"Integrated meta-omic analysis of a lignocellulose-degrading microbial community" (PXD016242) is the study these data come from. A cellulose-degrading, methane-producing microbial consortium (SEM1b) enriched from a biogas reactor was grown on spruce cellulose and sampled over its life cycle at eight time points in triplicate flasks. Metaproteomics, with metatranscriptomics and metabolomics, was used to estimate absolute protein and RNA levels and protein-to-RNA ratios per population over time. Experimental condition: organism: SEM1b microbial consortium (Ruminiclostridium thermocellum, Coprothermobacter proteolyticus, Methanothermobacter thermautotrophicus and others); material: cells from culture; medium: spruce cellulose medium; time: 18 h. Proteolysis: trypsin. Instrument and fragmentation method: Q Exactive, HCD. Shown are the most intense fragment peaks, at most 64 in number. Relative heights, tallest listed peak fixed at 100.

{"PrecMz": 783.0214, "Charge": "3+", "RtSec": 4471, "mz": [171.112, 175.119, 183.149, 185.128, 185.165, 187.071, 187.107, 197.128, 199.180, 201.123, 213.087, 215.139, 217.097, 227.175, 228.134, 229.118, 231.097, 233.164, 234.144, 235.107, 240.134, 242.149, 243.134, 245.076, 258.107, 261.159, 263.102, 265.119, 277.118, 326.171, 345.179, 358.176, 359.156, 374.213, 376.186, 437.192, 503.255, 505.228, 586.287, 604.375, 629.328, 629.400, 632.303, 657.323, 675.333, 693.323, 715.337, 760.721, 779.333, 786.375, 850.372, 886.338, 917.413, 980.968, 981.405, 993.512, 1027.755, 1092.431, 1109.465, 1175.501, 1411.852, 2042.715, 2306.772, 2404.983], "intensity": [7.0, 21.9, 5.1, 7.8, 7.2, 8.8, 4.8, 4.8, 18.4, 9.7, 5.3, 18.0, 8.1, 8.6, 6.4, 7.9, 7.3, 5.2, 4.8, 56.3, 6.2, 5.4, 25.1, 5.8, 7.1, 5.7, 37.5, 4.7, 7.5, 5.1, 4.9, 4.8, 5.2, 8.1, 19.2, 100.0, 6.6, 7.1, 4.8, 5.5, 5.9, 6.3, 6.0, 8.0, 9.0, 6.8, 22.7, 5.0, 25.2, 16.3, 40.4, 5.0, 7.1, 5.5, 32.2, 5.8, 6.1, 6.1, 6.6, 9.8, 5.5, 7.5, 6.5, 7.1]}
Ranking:
  N(+0.98)FLEVALGYTEQMAM(+15.99)EEAQR 98%
PTMs: deamidation on N1 and oxidation on M15
Elemental formula: C100H155N25O36S2
Theoretical neutral mass: 2346.0508 Da
Precursor error: -3.6 ppm
Matched intensity: 61%
Protein's organism: Acetivibrio thermocellus
Measured neutral mass: 2346.042 Da
Order taken from the database: N1-F2, V5-A6, L7-E11, A18-Q19
Annotated peaks: 171.11 is int. VA, 175.12 is y1, 185.13 is int. AL, 201.12 is int. EV-CO, 213.09 is int. TE-H2O, 215.14 is int. LE-CO, 229.12 is int. EV, 231.10 is int. TE, 233.16 is int. FL-CO, 235.11 is a2, 242.15 is int. ALG, 243.13 is int. LE, 258.11 is int. EQ, 261.16 is int. FL, 263.10 is b2, 265.12 is int. YT, 358.18 is b3-H2O, 359.16 is b3-NH3, 374.21 is y3, 376.19 is b3, 503.26 is y4, 505.23 is b4, 586.29 is b5-H2O, 632.30 is y5, 657.32 is b6-H2O, 675.33 is b6, 715.34 is y6-CH4SO, 779.33 is y6, 786.38 is y7-CH4SO, 850.37 is y7, 917.41 is y8-CH4SO, 981.41 is y8, 1109.47 is y9